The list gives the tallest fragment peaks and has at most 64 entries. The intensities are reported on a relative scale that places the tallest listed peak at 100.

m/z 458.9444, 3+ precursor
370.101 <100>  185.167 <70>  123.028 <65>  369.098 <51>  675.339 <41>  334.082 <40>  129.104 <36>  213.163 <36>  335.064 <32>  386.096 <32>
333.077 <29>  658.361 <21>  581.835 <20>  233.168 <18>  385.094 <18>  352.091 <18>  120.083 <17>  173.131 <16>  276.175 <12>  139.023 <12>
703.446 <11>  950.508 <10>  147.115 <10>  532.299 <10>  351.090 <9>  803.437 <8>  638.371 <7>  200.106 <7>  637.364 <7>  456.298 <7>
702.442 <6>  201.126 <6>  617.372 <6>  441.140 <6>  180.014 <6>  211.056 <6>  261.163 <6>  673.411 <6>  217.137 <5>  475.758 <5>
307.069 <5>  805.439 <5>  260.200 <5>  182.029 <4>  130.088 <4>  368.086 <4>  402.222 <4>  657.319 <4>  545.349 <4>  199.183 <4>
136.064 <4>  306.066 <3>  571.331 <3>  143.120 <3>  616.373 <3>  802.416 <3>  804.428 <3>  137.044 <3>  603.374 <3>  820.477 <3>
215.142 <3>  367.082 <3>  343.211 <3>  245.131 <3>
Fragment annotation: 147.115 y1, 675.339 y6, 803.437 y7, 402.222 y7(2+), 950.508 y8, 475.758 y8(2+), 532.299 y9(2+), 581.835 y10(2+), 638.371 y11(2+), 213.163 b2, 129.104 y1-H2O, 130.088 y1-NH3, 185.167 a2, 120.083 imm(F)
Candidates, best first:
* VIVLFKPSSQEK 0.99
Modified residues: none
Theoretical neutral mass: 1373.7919 Da
Precursor error: +14.2 ppm
Bond coverage: 7 of 11
Protein's organism: Carnobacterium maltaromaticum
Measured neutral mass: 1373.811 Da
Order not shown by the fragments: P7-E11
Probably mixed in: LFSDIAPR [z=2] - 261.163 b2, 343.211 y3, 456.298 y4, 571.331 y5, 658.361 y6

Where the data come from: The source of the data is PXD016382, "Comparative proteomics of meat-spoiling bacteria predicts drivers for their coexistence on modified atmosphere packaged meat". The sample: material: bacterial cells; medium: meat simulation medium; time: exponential growth phase. Proteolysis: trypsin. Which instrument and fragmentation? Q Exactive HF-X and HCD.